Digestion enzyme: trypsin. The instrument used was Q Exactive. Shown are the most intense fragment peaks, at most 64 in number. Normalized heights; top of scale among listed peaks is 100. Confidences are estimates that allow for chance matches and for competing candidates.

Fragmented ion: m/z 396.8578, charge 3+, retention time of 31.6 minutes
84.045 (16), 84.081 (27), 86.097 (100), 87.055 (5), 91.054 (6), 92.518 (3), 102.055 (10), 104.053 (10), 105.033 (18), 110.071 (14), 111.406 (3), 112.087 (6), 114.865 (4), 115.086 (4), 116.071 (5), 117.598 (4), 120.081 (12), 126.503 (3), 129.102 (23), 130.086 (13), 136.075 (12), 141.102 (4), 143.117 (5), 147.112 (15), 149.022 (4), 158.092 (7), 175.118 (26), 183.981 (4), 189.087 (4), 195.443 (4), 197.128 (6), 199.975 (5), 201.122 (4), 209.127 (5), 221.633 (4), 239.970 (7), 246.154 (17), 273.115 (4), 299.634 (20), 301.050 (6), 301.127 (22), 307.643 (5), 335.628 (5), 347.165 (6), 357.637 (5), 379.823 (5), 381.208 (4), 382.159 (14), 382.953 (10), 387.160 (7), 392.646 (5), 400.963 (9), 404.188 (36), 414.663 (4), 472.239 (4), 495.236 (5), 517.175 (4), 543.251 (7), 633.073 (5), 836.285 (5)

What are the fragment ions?
- 175.118: y1
- 347.165: y3
- 404.188: y4
- 301.127: b2
- 543.251: b4
- 158.092: y1-NH3
- 273.115: y2-NH3
- 387.160: y4-NH3
- 84.045: imm E-H2O
- 86.097: imm L/I
- 102.055: imm E
- 110.071: imm H
- 112.087: imm R-NH3
- 136.075: imm Y

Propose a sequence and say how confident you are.
* YHLEEIGGDR | near certain, 99%

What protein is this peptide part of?
Putative Heat shock protein Hsp20 (NITMOv2_0607, A0A0K2G7W0), residues 92 to 101.